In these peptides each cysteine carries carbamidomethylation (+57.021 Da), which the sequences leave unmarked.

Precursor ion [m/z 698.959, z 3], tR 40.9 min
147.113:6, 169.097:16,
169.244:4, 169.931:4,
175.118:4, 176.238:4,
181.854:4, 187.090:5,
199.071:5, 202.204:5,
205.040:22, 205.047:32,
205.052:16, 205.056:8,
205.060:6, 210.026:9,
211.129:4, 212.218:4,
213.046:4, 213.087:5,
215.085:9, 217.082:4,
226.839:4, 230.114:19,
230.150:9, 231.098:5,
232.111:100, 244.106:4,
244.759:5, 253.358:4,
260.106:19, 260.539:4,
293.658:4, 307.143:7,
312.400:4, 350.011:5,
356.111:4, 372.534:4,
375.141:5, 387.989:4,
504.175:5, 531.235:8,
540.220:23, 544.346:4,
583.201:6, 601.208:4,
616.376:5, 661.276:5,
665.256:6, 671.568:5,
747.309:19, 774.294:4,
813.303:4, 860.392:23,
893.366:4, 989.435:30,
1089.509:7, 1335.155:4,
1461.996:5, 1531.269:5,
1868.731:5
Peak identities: y1 147.11 | a2 232.11 | b2 260.11 | y2 307.14 | b4 504.18 | y4 531.24 | y6 747.31 | y7 860.39 | y8 989.44
Possible peptides:
* CVEDSEGTEVEISESHCK	0.90
Molecular formula: C82H131N23O37S2
Monoisotopic mass: 2093.8518 Da
Intensity explained: 38%
Cleavages seen: 8 of 17
Peptide ends: one end was not made by the enzyme
Stretches of unproven order: C1-V2, E3-D4, S5-V10, S13-E14, S15-H16

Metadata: enzyme=trypsin. Acquisition instrument: Q Exactive.